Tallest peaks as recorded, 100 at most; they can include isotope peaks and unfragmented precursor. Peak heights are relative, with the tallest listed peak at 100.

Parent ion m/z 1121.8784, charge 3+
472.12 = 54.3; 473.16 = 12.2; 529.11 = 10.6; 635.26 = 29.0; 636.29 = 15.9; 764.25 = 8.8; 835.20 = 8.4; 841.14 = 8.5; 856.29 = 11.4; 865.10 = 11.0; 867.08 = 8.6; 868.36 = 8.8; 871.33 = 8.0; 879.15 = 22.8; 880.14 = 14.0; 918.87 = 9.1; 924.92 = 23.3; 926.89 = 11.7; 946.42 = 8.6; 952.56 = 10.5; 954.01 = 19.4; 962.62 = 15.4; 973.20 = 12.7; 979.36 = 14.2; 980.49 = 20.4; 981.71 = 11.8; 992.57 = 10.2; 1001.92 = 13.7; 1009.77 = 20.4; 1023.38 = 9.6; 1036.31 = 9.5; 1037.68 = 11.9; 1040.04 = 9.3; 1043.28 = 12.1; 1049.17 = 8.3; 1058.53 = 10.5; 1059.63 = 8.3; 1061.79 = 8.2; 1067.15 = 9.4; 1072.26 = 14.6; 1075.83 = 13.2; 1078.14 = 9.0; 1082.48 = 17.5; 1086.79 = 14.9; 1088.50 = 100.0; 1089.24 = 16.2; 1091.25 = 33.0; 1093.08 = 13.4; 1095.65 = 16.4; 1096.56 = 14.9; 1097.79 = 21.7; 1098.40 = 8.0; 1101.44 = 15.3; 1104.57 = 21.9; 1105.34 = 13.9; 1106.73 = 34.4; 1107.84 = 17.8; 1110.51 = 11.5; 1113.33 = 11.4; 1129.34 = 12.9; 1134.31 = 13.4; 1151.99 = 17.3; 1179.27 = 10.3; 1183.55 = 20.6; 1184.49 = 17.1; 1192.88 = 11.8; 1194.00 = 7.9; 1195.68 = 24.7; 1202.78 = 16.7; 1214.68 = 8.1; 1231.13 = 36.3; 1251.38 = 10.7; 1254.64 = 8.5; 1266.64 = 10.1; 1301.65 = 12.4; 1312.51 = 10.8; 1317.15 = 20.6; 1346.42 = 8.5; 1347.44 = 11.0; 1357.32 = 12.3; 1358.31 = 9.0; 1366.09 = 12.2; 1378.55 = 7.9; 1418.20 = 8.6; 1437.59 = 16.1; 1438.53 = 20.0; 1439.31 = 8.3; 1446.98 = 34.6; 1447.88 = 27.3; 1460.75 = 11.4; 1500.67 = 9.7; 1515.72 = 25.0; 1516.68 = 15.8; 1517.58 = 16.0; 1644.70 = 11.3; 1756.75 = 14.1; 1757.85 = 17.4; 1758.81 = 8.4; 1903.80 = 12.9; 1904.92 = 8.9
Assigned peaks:
472.12	y4
635.26	y5
764.25	y6
979.36	y8
1183.55	y10
1346.42	y11
1460.75	y13
924.92	y16++
1058.53	b10
1129.34	b11
1515.72	b15
1756.75	b17
879.15	b17++
1903.80	b18
952.56	b18++
1091.25	b21++
1446.98	b27++
1009.77	b20++ or y18++
473.16	y4 isotope
636.29	y5 isotope
1059.63	b10 isotope
1184.49	y10 isotope
1516.68	b15 isotope
1757.85	b17 isotope
1904.92	b18 isotope
Best hit: [Carbamidomethyl]-AFAGDIANQLATDAVQIFGGYGFNTEYPVEK
How sure: less likely

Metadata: Proteins were subjected to digestion with trypsin. Fragmentation used: CID. MS2 resolution: low (0.5 m/z tolerance).